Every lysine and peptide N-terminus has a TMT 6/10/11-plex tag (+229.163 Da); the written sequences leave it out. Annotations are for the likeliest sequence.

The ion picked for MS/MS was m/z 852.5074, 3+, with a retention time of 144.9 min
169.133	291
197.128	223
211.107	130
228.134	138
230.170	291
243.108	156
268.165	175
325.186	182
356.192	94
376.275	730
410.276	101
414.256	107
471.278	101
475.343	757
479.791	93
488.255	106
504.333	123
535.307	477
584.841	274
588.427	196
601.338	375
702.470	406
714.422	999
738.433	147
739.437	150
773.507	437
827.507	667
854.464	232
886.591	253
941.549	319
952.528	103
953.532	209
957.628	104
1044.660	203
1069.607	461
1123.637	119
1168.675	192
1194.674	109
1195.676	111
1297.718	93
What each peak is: {"int. LN": 228.134, "whole tag": 230.170, "int. NQ": 243.108, "int. LNQ": 356.192, "y1+": 376.275, "y2+": 475.343, "b2+": 488.255, "y3+": 588.427, "b3+": 601.338, "y4+": 702.470, "b4+": 714.422, "y5+": 773.507, "b5+": 827.507, "y6+": 886.591, "b6+": 941.549, "y7+": 957.628, "y8+": 1044.660, "b7+": 1069.607, "b8+": 1168.675, "b9+": 1297.718}
Possible sequences:
* EEIILNQVETLSALANIVK 99%
Elemental formula: C109[13C]8H201N25[15N]2O35
Calculated mass: 2554.4987 Da
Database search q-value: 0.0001
Observed mass: 2554.500 Da

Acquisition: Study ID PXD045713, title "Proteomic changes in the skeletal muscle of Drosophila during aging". Taxonomy: Drosophila melanogaster. Conditions of this sample: run type: fraction series; strain: w1118; material: thorax (skeletal muscle), male; mixed conditions: age 1 week and 8 weeks; fraction: 6. Digestion of the proteins employed trypsin. Instrument: Orbitrap Fusion, HCD.